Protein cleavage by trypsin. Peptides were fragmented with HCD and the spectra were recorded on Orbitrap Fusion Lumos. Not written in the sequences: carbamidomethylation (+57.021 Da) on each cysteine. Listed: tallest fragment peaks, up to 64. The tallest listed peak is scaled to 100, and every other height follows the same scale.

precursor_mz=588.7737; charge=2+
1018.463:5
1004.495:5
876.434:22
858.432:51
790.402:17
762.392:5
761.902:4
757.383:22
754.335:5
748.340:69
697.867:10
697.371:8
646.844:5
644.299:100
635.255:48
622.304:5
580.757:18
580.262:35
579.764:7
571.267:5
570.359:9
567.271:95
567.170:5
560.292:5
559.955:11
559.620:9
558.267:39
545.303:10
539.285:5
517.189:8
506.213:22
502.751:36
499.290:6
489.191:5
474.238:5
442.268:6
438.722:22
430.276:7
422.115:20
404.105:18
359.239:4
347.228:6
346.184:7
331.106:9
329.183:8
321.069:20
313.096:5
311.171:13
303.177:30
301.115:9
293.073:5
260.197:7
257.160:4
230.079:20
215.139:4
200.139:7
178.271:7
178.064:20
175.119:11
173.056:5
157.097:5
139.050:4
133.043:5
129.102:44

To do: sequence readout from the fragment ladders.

The precursor sits at m/z 588.7737 with charge 2+, so the neutral mass is 1175.533 Da.

From the C-terminus, the y series, with water plus one proton (19.018) as its origin:
y1 175.119: +156.101 = R
y? 346.184: +171.065 = a gap consistent with G + N
y? 506.213: +160.029 = C(+57.02)
y? 635.255: +129.042 = E
y? 748.340: +113.085 = L/I
y? 876.434: +128.094 = K
y? 1004.495: +128.061 = a gap consistent with Q, or A + G
End of the y ladder to MH+: 172.05 = a gap consistent with D + G

Reading the b ions from the N-terminus, with a proton (1.007) as the start:
b? 173.056: +172.049 = a gap consistent with D + G
b? 230.079: +57.023 = G
b? 301.115: +71.036 = A

Sequence with mass gaps: {172.049}GAKLEC{171.065}R. L is written for L/I.

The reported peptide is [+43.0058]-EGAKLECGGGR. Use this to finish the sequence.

- [+43.0058]-E: calculated 172.048, observed 172.049
- GGG: calculated 171.064, observed 171.065
The peptide's calculated mass is 1175.535 Da.

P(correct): 90%
Annotated peaks: 133.043 is immonium C(cam), 173.056 is b1, 175.119 is y1, 230.079 is b2, 257.160 is internal-GAK, 301.115 is b3, 346.184 is y4, 438.722 is y8++, 442.268 is internal-AKLE, 474.238 is y9++, 489.191 is y5-NH3, 502.751 is y10++, 506.213 is y5, 579.764 is p-H2O++, 580.262 is p-NH3++, 635.255 is y6, 748.340 is y7, 858.432 is y8-H2O, 876.434 is y8, 1004.495 is y10